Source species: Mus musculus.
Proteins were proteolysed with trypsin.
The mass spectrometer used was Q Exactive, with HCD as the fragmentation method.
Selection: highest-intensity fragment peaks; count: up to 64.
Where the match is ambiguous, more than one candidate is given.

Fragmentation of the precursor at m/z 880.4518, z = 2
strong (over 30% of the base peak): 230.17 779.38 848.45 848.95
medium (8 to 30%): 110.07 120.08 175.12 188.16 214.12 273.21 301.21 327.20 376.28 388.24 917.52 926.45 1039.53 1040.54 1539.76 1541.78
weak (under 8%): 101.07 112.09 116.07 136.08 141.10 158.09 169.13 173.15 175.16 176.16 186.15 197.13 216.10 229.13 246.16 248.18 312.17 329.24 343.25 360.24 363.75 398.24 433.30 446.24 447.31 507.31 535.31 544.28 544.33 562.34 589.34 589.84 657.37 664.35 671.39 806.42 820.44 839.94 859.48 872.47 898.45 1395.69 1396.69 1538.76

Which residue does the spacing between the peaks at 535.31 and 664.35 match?
The interval measures 129.04 and matches glutamate (E), residue mass 129.04.

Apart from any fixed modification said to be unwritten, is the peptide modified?
Yes, this peptide has a TMT 6/10/11-plex tag on the N-terminus and oxidation on M11.

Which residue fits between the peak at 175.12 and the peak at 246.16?
Subtraction gives 71.04, which matches the residue mass of alanine (A) (71.04).

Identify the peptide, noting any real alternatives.
(+229.16)-ASFEDFIISQM(+15.99)AR (very high, 99%)

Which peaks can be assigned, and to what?
immonium Q: 101.07
immonium R-NH3: 112.09
immonium F: 120.08
y1-NH3: 158.09
y1: 175.12
y2-NH3: 229.13
intact tag: 230.17
y2: 246.16
a1: 273.21
b1: 301.21
a2: 360.24
b2: 388.24
a3: 507.31
b3: 535.31
y5-CH4SO: 544.28
y6-CH4SO: 657.37
b4: 664.35
b5: 779.38
prec-CH4SO++: 848.45
prec-CH4SO++ 13C: 848.95
a6: 898.45
y8-CH4SO: 917.52
b6: 926.45
b7: 1039.53
b7 13C: 1040.54
y12-CH4SO: 1395.69
y12-CH4SO 13C: 1396.69